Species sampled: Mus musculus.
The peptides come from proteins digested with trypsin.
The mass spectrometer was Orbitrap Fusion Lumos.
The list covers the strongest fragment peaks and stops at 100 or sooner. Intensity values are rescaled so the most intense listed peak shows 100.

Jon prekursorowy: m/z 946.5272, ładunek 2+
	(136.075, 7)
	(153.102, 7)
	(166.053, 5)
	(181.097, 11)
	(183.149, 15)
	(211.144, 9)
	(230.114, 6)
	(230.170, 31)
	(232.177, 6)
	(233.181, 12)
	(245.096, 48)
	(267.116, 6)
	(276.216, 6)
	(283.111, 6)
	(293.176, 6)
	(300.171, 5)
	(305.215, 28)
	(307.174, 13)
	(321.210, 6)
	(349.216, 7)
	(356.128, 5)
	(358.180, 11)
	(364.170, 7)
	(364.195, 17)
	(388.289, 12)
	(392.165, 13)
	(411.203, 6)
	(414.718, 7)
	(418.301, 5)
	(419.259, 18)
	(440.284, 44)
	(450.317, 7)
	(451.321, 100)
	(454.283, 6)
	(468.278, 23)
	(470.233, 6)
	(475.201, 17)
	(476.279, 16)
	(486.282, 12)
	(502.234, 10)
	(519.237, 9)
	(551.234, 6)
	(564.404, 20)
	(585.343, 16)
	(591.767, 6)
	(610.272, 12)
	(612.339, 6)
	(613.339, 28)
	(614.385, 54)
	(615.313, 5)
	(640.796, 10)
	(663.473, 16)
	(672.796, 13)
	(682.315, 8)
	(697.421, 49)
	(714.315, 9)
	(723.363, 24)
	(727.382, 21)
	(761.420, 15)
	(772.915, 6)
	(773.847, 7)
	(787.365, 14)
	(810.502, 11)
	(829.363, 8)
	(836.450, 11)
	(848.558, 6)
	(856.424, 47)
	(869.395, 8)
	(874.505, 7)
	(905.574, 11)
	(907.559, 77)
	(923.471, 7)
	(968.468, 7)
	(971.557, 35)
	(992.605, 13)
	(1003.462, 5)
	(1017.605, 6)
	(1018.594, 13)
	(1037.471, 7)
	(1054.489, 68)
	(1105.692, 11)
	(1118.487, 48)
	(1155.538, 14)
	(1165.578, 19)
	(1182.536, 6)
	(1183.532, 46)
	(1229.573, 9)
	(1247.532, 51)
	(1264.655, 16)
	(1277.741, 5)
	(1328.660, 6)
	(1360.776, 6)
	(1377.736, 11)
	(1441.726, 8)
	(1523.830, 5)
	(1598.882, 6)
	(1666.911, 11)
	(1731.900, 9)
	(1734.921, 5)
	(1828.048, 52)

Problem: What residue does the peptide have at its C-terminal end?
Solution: K, lysine.

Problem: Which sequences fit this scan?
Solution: [+304.2071]-YM[+15.9949]GDLSGGQVLK[+304.2071]
Est. probability: 99%

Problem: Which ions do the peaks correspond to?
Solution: 136.075 imm Y | 305.215 intact tag | 440.284 a1 | 451.321 y1 | 468.278 b1 | 564.404 y2 | 615.313 b2 | 663.473 y3 | 723.363 b4-CH4SO | 787.365 b4 | 836.450 b5-CH4SO | 848.558 y5 | 905.574 y6 | 992.605 y7 | 1105.692 y8 | 1165.578 b9-CH4SO | 1229.573 b9 | 1264.655 b10-CH4SO | 1277.741 y10 | 1328.660 b10 | 1360.776 y11-CH4SO | 1377.736 b11-CH4SO | 1441.726 b11

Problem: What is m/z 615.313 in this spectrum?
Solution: Assignment for m/z 615.313: b2, i.e. the first 2 residues (YM), charge 1+.